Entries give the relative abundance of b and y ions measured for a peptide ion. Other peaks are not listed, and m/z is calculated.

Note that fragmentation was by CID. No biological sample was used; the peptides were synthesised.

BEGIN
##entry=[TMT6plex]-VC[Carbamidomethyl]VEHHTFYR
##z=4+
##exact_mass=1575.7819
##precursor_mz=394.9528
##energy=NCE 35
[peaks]
175.119[9] y(1)+
243.129[3] y(3)++
287.477[23] y(6)+++
293.653[27] y(4)++
329.239[41] b(1)+
330.491[11] y(7)+++
331.171[10] b(6)+++
338.182[51] y(2)+
362.182[14] y(5)++
363.514[11] y(8)+++
364.853[17] b(7)+++
413.876[11] b(8)+++
416.857[10] y(9)+++
427.723[11] b(5)++
430.712[83] y(6)++
468.231[13] b(9)+++
485.251[23] y(3)+
489.269[100] b(2)+
495.233[64] y(7)++
496.253[60] b(6)++
544.767[61] y(8)++
546.777[11] b(7)++
586.298[16] y(4)+
588.338[31] b(3)+
624.783[6] y(9)++
717.380[7] b(4)+
723.357[14] y(5)+
854.439[9] b(5)+
END

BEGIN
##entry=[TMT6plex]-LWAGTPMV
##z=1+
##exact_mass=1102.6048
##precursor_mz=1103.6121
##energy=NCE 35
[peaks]
343.254[5] b(1)+
346.180[2] y(3)+
529.334[18] b(2)+
600.371[23] b(3)+
657.392[21] b(4)+
758.440[100] b(5)+
761.365[5] y(7)+
855.493[1] b(6)+
986.533[35] b(7)+
END

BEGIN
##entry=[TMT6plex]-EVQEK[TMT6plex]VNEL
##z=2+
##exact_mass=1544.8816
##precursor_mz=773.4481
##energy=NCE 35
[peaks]
359.213[9] b(1)+
416.260[1] y(5)++
458.281[6] b(2)+
536.824[19] b(5)++
544.811[2] y(7)++
586.340[25] b(3)+
594.345[1] y(8)++
643.379[36] b(7)++
707.901[100] b(8)++
715.382[10] b(4)+
831.514[10] y(5)+
960.556[5] y(6)+
1072.640[3] b(5)+
1088.615[7] y(7)+
1171.709[2] b(6)+
1187.683[9] y(8)+
END

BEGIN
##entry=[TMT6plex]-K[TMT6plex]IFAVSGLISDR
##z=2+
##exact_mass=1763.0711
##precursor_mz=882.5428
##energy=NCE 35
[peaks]
290.146[1] y(2)+
330.687[1] y(6)++
377.178[8] y(3)+
490.262[8] y(4)+
552.863[9] b(6)++
581.373[38] b(7)++
587.428[52] b(1)+
589.332[2] y(11)++
603.346[4] y(5)+
637.915[56] b(8)++
660.367[15] y(6)+
694.458[22] b(9)++
700.512[17] b(2)+
737.974[21] b(10)++
747.400[26] y(7)+
795.487[63] b(11)++
846.468[21] y(8)+
847.581[26] b(3)+
917.505[21] y(9)+
918.618[26] b(4)+
1017.686[21] b(5)+
1064.573[37] y(10)+
1104.718[10] b(6)+
1161.740[8] b(7)+
1177.658[56] y(11)+
1274.824[29] b(8)+
1387.908[20] b(9)+
1474.940[2] b(10)+
1589.967[100] b(11)+
END

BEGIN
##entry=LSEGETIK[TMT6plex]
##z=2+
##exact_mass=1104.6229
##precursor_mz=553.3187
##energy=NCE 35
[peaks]
201.123[2] b(2)+
330.166[2] b(3)+
360.229[1] y(4)++
376.276[100] y(1)+
387.187[8] b(4)+
453.261[19] y(6)++
489.360[40] y(2)+
496.777[9] y(7)++
516.230[16] b(5)+
590.407[50] y(3)+
617.278[12] b(6)+
719.450[15] y(4)+
730.362[23] b(7)+
776.472[18] y(5)+
905.514[5] y(6)+
END

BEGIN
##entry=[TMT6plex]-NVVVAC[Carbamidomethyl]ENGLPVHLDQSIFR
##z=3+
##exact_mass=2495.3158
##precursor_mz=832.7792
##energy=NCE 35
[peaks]
322.187[3] y(2)+
344.213[5] b(1)+
435.271[2] y(3)+
443.282[9] b(2)+
508.270[35] y(8)++
522.303[4] y(4)+
542.350[23] b(3)+
557.804[2] y(9)++
606.330[30] y(10)++
641.418[38] b(4)+
650.362[29] y(5)+
662.872[7] y(11)++
691.383[7] y(12)++
712.456[27] b(5)+
748.404[9] y(13)++
765.389[28] y(6)+
809.932[18] b(13)++
812.926[6] y(14)++
866.474[8] b(14)++
872.486[12] b(6)+
878.473[27] y(7)+
892.941[2] y(15)++
923.988[27] b(15)++
928.460[5] y(16)++
977.994[3] y(17)++
988.017[4] b(16)++
1001.529[13] b(7)+
1015.532[26] y(8)+
1027.528[3] y(18)++
1031.533[3] b(17)++
1077.062[3] y(19)++
1088.075[4] b(18)++
1114.600[6] y(9)+
1115.572[9] b(8)+
1161.609[7] b(19)++
1172.593[22] b(9)+
1211.653[100] y(10)+
1285.677[32] b(10)+
1324.737[2] y(11)+
1381.759[2] y(12)+
1382.730[1] b(11)+
1481.798[4] b(12)+
1495.802[1] y(13)+
END

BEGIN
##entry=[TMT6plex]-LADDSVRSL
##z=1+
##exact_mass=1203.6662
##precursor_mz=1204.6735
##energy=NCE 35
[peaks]
343.254[2] b(1)+
375.235[1] y(3)+
414.291[3] b(2)+
474.303[3] y(4)+
529.318[12] b(3)+
561.336[93] y(5)+
644.345[22] b(4)+
676.362[100] y(6)+
731.377[9] b(5)+
791.389[8] y(7)+
830.446[13] b(6)+
862.427[4] y(8)+
986.547[33] b(7)+
1073.579[16] b(8)+
END

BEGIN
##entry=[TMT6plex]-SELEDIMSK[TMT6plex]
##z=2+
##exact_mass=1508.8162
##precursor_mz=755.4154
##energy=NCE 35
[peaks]
317.202[5] b(1)+
376.276[12] y(1)+
446.245[23] b(2)+
463.308[21] y(2)+
559.329[13] b(3)+
594.348[27] y(3)+
688.371[22] b(4)+
707.432[83] y(4)+
803.398[100] b(5)+
822.459[22] y(5)+
916.482[26] b(6)+
951.502[19] y(6)+
1047.523[16] b(7)+
1064.586[21] y(7)+
1134.555[8] b(8)+
1193.629[10] y(8)+
END

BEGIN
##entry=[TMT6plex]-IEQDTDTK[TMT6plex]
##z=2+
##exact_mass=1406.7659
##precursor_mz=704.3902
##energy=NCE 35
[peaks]
343.254[14] b(1)+
376.276[17] y(1)+
468.745[1] y(6)++
472.297[24] b(2)+
477.323[100] y(2)+
533.267[1] y(7)++
592.350[6] y(3)+
600.355[13] b(3)+
693.398[40] y(4)+
715.382[47] b(4)+
808.425[11] y(5)+
816.430[6] b(5)+
931.457[89] b(6)+
936.484[13] y(6)+
1032.505[6] b(7)+
1065.526[18] y(7)+
END

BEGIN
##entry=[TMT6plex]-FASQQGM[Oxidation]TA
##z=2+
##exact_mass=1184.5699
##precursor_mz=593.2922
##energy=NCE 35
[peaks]
191.103[22] y(2)+
338.138[11] y(3)+
377.239[44] b(1)+
395.159[28] y(4)+
448.276[50] b(2)+
523.218[50] y(5)+
535.308[100] b(3)+
651.277[11] y(6)+
663.366[44] b(4)+
738.309[22] y(7)+
791.425[50] b(5)+
809.346[22] y(8)+
848.446[22] b(6)+
995.482[78] b(7)+
END

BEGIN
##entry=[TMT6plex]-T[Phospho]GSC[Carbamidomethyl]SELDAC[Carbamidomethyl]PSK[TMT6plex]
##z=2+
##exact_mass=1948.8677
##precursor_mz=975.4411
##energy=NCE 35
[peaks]
376.276[9] y(1)+
411.184[11] b(1)+
463.308[3] y(2)+
468.206[2] b(2)+
555.238[2] b(3)+
560.361[48] y(3)+
698.326[1] y(10)++
715.268[2] b(4)+
720.391[20] y(4)+
791.428[100] y(5)+
906.455[19] y(6)+
931.343[7] b(6)+
1019.539[15] y(7)+
1044.427[10] b(7)+
1148.582[6] y(8)+
1159.454[51] b(8)+
1230.491[9] b(9)+
1235.614[10] y(9)+
1390.522[14] b(10)+
1395.645[6] y(10)+
1482.677[2] y(11)+
1539.698[28] y(12)+
END

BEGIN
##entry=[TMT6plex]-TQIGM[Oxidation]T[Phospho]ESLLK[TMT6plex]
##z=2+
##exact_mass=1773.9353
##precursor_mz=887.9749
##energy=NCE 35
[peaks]
331.218[14] b(1)+
376.276[100] y(1)+
459.276[39] b(2)+
489.360[38] y(2)+
500.270[4] y(6)++
572.361[53] b(3)+
573.788[20] y(7)++
602.444[24] y(3)+
629.382[15] b(4)+
658.840[6] y(9)++
689.476[53] y(4)+
722.870[9] y(10)++
776.417[15] b(5)+
818.518[95] y(5)+
957.431[3] b(6)+
999.532[4] y(6)+
1086.474[7] b(7)+
1146.568[5] y(7)+
1173.506[7] b(8)+
1203.589[30] y(8)+
1286.590[5] b(9)+
1316.673[13] y(9)+
1399.674[50] b(10)+
1444.732[1] y(10)+
END

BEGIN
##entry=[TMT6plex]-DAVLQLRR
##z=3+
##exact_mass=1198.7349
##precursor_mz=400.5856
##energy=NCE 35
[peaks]
175.119[35] y(1)+
222.656[3] y(3)++
286.685[8] y(4)++
331.220[5] y(2)+
343.227[9] y(5)++
345.197[27] b(1)+
392.761[1] y(6)++
416.234[36] b(2)+
428.280[54] y(7)++
444.304[12] y(3)+
513.319[46] b(7)++
515.303[100] b(3)+
572.363[8] y(4)+
628.387[24] b(4)+
685.447[2] y(5)+
756.445[10] b(5)+
869.529[5] b(6)+
END